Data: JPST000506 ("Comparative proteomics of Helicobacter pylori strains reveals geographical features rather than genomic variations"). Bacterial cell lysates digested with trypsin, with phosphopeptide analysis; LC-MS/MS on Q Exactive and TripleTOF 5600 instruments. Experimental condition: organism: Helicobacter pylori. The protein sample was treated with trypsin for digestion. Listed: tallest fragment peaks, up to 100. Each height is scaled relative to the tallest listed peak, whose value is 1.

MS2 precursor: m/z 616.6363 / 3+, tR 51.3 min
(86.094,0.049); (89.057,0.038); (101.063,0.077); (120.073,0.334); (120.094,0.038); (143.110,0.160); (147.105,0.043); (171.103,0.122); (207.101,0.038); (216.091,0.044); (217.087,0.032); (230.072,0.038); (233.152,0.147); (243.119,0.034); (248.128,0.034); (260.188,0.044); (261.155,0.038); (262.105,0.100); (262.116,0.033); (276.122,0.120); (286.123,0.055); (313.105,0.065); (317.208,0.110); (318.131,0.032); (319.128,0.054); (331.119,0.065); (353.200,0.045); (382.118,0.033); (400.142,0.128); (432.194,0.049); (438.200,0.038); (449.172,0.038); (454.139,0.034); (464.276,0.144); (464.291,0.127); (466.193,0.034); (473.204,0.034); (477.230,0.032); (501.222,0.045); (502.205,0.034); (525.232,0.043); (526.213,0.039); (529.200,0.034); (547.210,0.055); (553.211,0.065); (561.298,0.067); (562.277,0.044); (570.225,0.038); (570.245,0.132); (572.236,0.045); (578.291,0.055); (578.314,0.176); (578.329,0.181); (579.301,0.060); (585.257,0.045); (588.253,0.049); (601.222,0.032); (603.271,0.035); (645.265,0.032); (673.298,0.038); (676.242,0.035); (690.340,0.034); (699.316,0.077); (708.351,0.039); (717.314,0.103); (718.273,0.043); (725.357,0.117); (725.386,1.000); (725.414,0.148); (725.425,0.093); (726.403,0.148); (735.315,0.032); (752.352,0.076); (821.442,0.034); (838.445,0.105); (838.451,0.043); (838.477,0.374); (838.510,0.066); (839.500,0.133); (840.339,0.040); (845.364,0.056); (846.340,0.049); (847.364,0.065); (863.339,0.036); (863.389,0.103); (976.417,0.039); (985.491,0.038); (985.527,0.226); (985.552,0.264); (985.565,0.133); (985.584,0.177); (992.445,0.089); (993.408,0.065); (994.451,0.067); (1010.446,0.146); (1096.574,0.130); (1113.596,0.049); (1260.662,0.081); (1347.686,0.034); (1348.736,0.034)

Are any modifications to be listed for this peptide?
Modifications to report: none.

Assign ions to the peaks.
464.29 = y4, 578.33 = y5, 725.39 = y6, 838.48 = y7, 985.55 = y8, 1113.60 = y9, 1260.66 = y10, 1347.69 = y11, 501.22 = b5, 588.25 = b6, 735.32 = b7, 863.39 = b8, 1010.45 = b9, 561.30 = y5-NH3, 708.35 = y6-NH3, 821.44 = y7-NH3, 1096.57 = y9-NH3, 570.25 = b6-H2O, 717.31 = b7-H2O, 845.36 = b8-H2O, 846.34 = b8-NH3, 992.45 = b9-H2O, 993.41 = b9-NH3, 331.12 = int(DNT), 86.09 = immonium L/I

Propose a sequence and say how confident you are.
#1 AVDNTSFQFLFNFGLK - 0.99

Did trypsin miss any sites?
None present.

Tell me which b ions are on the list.
b5, b6, b7, b8 and b9.

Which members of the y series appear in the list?
y4, y5, y6, y7, y8, y9, y10 and y11.